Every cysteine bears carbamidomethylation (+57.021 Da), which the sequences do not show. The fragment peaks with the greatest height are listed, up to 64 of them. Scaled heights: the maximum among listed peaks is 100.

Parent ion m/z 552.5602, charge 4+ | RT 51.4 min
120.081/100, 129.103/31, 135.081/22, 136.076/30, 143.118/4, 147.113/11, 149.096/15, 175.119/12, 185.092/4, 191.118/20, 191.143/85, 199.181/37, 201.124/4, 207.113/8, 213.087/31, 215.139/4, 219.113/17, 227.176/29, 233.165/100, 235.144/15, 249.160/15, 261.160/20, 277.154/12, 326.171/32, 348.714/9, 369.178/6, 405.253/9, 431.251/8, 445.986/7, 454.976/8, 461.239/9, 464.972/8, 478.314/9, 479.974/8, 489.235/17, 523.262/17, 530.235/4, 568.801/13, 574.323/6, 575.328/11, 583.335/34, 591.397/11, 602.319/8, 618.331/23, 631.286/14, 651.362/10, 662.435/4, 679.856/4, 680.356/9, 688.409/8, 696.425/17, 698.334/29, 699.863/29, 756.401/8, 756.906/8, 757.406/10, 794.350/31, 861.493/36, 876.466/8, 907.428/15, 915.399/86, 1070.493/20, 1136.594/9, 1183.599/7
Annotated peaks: 175.119 y1 +R, 523.262 y4 +NSF, 651.362 y5 +K, 861.493 y7 +PL, 431.251 y7^2, 1136.594 y10 +GSM, 568.801 y10^2, 618.331 y11^2 +V, 699.863 y12^2 +Y, 756.401 y13^2 +L, 219.113 b2 +FA, 583.335 b5 +KVH, 696.425 b6 +I, 348.714 b6^2, 405.253 b7^2 +L, 191.118 a2, 478.314 int(KVHI), 120.081 imm. F, 136.076 imm. Y, 756.906 y13^2 iso1, 757.406 y13^2 iso2
Proposed peptide: FAKVHILYVGSMPLKNSFR
Assignment confidence: high, 99%
Other candidates: nothing close
Calculated mass: 2206.2085 Da | Mass error: +1.4 ppm | Intensity explained: 34% | Protein: Exosome complex component CSL4 (EXOSC1, Q9Y3B2) | Position in protein: 82-100 | Observed mass: 2206.212 Da | Residues whose order the peaks leave open: F1-A2, K3-H5, G10-M12, P13-L14, N16-F18

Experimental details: The biological material was derived from Homo sapiens. For digestion, trypsin was used. The data were collected using HCD fragmentation.